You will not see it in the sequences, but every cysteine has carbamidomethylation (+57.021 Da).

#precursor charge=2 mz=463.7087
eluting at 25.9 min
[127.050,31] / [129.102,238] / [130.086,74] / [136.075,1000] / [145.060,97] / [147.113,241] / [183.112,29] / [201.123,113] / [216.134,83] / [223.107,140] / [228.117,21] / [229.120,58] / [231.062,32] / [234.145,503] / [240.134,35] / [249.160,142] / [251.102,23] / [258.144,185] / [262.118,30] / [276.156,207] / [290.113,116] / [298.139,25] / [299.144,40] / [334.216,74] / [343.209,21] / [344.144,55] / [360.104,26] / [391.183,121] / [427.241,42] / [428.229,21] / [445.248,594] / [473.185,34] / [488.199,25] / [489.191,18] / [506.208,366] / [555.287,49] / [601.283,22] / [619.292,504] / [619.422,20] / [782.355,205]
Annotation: 147.11 -> y1 +K | 276.16 -> y2 +E | 391.18 -> y3 +D | 506.21 -> y4 +D | 619.29 -> y5 +L | 782.36 -> y6 +Y | 145.06 -> b2 +GS | 129.10 -> y1-18 | 130.09 -> y1-17 | 258.14 -> y2-18 | 488.20 -> y4-18 | 601.28 -> y5-18 | 127.05 -> b2-18 | 290.11 -> b3-18 | 201.12 -> internal LD-28 | 223.11 -> internal SY-28 | 229.12 -> internal LD | 231.06 -> internal DD | 251.10 -> internal SY | 344.14 -> internal LDD | 360.10 -> internal DDE | 473.19 -> internal LDDE | 136.08 -> imm Y
Top hit: GSYLDDEK [99%]
Modifications: none | Calculated monoisotopic mass: 925.4029 Da | Explained intensity: 69% | Precursor neutral mass: 925.403 Da | Residues the ladder does not order: G1-S2

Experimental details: Organism of origin: Homo sapiens. Sample conditions: material: L-PRF conditioned medium; extract: conditioned medium, 3 kDa ultrafiltration. The protein sample was treated with trypsin for digestion. Instrument and fragmentation method: LTQ Orbitrap Elite, HCD.